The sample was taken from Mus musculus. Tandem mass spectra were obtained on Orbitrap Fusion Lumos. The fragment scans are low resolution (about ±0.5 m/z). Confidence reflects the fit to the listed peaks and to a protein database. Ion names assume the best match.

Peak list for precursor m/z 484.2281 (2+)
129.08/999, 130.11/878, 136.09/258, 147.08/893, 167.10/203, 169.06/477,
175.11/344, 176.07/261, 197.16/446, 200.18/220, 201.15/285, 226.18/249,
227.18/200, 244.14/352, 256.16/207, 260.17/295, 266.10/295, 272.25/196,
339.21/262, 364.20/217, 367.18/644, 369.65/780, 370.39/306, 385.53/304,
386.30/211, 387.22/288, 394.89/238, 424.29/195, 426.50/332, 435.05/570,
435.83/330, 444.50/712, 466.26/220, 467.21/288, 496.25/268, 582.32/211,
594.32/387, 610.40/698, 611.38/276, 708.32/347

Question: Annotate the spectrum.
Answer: 147.08 (y1), 129.08 (y1-H2O), 339.21 (y3-H2O), 226.18 (b2-H2O or y2-H2O), 244.14 (y2 or b2), 435.05 (precursor-H3PO4 2+)

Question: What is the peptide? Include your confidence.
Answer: KDAES(+79.97)LPK
Probability: 98%

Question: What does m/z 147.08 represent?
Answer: m/z 147.08, ion y1, the last residue (K), charge 1+.

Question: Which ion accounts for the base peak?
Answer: Identity of m/z 129.08: y1-H2O - the last residue (K), charge 1+ after loss of water.

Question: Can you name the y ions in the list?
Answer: y1.